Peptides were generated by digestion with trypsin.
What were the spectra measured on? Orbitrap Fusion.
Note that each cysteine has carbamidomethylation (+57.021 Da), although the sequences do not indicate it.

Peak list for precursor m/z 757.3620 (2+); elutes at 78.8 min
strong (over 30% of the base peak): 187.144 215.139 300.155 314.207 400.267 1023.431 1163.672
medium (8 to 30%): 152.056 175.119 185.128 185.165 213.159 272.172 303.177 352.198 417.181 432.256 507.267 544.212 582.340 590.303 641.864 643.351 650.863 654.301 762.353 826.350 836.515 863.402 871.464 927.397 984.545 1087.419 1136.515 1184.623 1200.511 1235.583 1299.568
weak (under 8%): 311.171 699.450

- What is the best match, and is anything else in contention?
  TIVLCTGDM(ox)GFGAR (very strong)

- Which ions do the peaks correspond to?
    215.139 b2
  187.144 a2
  314.207 b3
  1023.431 y10-CH4SO
  1087.419 y10
  1136.515 y11-CH4SO
  927.397 y9
  175.119 y1
  863.402 y9-CH4SO
  1200.511 y11
  826.350 y8
  1235.583 y12-CH4SO
  590.303 y6-CH4SO
  185.165 internal-IV-CO
  762.353 y8-CH4SO
  654.301 y6
  213.159 internal-IV
  303.177 y3
  507.267 y5
  544.212 y10++

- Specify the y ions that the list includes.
  y1, y3, y5, y6, y8, y9, y10 and y11.

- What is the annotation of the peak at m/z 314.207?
  What appears at m/z 314.207 is b3, namely the first 3 residues (TIV), charge 1+.

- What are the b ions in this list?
  b2 and b3.